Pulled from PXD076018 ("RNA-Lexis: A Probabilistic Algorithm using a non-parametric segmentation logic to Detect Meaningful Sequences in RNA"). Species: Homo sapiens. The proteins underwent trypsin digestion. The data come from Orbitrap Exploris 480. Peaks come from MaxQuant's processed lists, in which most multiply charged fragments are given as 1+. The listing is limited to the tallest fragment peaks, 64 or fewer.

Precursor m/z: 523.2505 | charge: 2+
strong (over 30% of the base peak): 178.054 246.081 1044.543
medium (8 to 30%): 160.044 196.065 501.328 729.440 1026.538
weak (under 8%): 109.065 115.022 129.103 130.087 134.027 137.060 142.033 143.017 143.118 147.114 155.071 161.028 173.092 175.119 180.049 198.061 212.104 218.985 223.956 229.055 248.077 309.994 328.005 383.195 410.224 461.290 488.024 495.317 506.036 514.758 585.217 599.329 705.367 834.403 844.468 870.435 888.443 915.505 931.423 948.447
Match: PNEEDWKK (confidence 0.85)
PTMs: none
Elemental formula: C46H68N12O16
Share of listed intensity explained: 6%
Organism: Homo sapiens
Measured neutral mass: 1044.486 Da
Order not fixed by the main ion series: E4-D5, W6-K7
Peak annotations: 948.45: y7 | 129.10: y1-H2O | 834.40: y6 | 147.11: y1 | 212.10: b2 | 585.22: b5 | 461.29: y3 | 130.09: y1-NH3 | 931.42: y7-NH3 | 705.37: y5